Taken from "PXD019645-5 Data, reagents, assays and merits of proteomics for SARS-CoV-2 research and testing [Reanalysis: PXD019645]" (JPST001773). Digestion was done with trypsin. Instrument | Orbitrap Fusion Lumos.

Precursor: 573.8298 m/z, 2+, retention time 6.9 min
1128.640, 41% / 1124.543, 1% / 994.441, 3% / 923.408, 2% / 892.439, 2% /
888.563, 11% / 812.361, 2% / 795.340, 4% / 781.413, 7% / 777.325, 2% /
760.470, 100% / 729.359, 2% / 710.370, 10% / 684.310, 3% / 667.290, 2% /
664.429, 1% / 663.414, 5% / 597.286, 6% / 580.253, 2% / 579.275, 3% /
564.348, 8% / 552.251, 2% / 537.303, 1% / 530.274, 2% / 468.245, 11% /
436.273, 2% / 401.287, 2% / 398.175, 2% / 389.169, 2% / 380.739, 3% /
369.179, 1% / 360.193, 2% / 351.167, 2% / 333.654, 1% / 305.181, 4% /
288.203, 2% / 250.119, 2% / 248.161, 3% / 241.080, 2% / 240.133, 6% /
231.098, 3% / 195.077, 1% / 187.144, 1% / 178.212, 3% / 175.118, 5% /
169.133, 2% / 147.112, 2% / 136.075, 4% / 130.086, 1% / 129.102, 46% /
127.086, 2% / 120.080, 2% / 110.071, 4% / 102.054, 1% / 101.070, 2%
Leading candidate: EEKPVYILR
Confidence in the match: 99%
Elemental formula: C53H87N13O15 | Calculated monoisotopic mass: 1145.6445 Da | Explained intensity: 43% | Bond coverage: 7 of 8 | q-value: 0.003
Peak annotations:
102.054 a1
136.075 Imm-Y
175.118 y1
231.098 a2
241.080 b2-H2O
288.203 y2
360.193 internal-PVY
369.179 b3-H2O
380.739 y6²⁺
401.287 y3
436.273 y7-NH3²⁺
564.348 y4
663.414 y5
760.470 y6
888.563 y7